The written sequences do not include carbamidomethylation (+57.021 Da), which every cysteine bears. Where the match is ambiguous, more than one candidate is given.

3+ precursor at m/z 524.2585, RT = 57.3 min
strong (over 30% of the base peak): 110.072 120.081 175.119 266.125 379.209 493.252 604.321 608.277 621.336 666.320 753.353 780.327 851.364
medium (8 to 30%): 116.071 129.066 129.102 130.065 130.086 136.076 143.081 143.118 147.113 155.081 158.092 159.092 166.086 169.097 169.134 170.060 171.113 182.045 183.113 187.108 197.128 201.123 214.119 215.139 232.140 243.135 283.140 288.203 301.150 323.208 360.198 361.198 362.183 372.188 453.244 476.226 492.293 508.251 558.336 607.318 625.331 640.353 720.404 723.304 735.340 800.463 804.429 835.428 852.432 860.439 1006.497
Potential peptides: {"HQIIEVAGDDNFGR": 0.99}
Elemental formula: C67H103N21O23
Mass error: +0.1 ppm
Share of listed intensity explained: 49%
Backbone bonds with an ion: 11 of 13
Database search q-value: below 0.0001
Protein: Rho GTPase-activating protein 1 (arhgap1, A0A8P4KTJ4)
Protein's organism: Dicentrarchus labrax
Precursor neutral mass: 1569.754 Da
Order taken from the database: H1-Q2, N11-F12
Ions assigned: 110.072 immonium H; 120.081 immonium F; 129.066 int AG; 143.118 int VA-28; 158.092 y1-17; 171.113 int VA; 175.119 y1; 215.139 int IE-28; 232.140 y2; 243.135 int IE; 266.125 b2; 361.198 b3-18; 362.183 b3-17; 379.209 b3; 476.226 y4-17; 492.293 b4; 493.252 y4; 608.277 y5; 621.336 b5; 720.404 b6; 723.304 y6; 780.327 y7; 851.364 y8

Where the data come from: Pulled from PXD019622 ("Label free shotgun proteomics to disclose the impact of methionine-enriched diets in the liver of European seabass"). Taxon: Dicentrarchus labrax. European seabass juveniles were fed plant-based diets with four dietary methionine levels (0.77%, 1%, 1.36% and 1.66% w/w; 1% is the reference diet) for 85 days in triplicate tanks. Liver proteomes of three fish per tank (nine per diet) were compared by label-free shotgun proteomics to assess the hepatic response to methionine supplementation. Sample conditions: material: liver; time: 85 days of feeding. Cleaved with trypsin. Measurements were performed with Q Exactive as the instrument.